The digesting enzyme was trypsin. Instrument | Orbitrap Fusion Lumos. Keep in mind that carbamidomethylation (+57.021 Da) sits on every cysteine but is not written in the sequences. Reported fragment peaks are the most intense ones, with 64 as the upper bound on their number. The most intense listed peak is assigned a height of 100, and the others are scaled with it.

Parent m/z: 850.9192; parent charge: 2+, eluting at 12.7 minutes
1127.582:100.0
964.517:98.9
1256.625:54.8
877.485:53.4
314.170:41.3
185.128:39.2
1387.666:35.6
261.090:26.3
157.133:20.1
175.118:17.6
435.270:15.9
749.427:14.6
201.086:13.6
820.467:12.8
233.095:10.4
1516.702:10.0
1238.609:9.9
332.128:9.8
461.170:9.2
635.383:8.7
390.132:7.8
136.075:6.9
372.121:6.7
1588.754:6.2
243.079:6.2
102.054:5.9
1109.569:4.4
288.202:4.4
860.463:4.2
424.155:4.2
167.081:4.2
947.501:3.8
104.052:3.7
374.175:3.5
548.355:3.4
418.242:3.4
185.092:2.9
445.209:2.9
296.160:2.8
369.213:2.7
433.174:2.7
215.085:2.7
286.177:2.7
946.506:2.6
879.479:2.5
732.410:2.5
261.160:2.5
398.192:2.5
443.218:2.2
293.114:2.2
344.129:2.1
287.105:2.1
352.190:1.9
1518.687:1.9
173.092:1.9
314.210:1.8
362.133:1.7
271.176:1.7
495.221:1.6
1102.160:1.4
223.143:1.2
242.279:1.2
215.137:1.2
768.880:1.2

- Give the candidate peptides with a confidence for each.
  IAEMEYSGANSIFLR - very high, 99%

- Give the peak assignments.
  [(102.054, "Imm-E"), (104.052, "Imm-M"), (136.075, "Imm-Y"), (157.133, "a2"), (173.092, "int(AE-CO)"), (175.118, "y1"), (185.128, "b2"), (201.086, "int(AE)"), (233.095, "int(EM-CO)"), (243.079, "int(EM-H2O)"), (261.090, "int(EM)"), (261.160, "int(IF)"), (271.176, "y2-NH3"), (286.177, "a3"), (288.202, "y2"), (293.114, "int(EY)"), (296.160, "b3-H2O"), (314.170, "b3"), (332.128, "int(AEM)"), (372.121, "int(EME-H2O)"), (390.132, "int(EME)"), (418.242, "y3-NH3"), (424.155, "int(MEY)"), (435.270, "y3"), (445.209, "b4"), (461.170, "int(AEME)"), (548.355, "y4"), (635.383, "y5"), (749.427, "y6"), (820.467, "y7"), (860.463, "y8-NH3"), (877.485, "y8"), (946.506, "y9-H2O"), (964.517, "y9"), (1109.569, "y10-H2O"), (1127.582, "y10"), (1238.609, "y11-H2O"), (1256.625, "y11"), (1387.666, "y12"), (1516.702, "y13")]

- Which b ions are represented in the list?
  b2, b3 and b4.